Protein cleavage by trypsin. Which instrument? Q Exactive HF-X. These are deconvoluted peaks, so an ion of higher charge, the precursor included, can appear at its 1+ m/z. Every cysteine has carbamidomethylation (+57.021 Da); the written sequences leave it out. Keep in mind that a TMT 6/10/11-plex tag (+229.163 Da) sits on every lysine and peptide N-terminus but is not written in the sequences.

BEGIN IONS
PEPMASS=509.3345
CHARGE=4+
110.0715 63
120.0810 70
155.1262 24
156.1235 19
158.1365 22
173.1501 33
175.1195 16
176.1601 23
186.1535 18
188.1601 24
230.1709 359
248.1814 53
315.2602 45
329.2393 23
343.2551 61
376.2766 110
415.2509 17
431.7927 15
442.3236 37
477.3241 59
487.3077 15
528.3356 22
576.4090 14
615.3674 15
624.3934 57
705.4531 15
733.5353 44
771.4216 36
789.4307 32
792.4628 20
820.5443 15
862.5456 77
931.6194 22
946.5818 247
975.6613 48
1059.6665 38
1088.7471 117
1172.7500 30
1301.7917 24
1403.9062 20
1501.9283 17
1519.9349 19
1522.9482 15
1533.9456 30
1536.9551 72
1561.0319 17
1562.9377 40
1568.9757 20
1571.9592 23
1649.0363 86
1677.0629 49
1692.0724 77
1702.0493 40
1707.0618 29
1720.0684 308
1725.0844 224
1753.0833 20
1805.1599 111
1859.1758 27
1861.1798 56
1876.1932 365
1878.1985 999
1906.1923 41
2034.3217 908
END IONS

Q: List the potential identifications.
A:
#1 IMKDILEKK (confident)

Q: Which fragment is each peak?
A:
376.28	y1
733.54	y2
431.79	y3++
975.66	y4
1088.75	y5
1561.03	y7
1692.07	y8
343.26	b1
946.58	b4
1059.67	b5
1172.75	b6
1301.79	b7
315.26	a1
2034.32	precursor
230.17	whole tag

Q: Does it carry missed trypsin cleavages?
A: 2 altogether: after K3 and K8.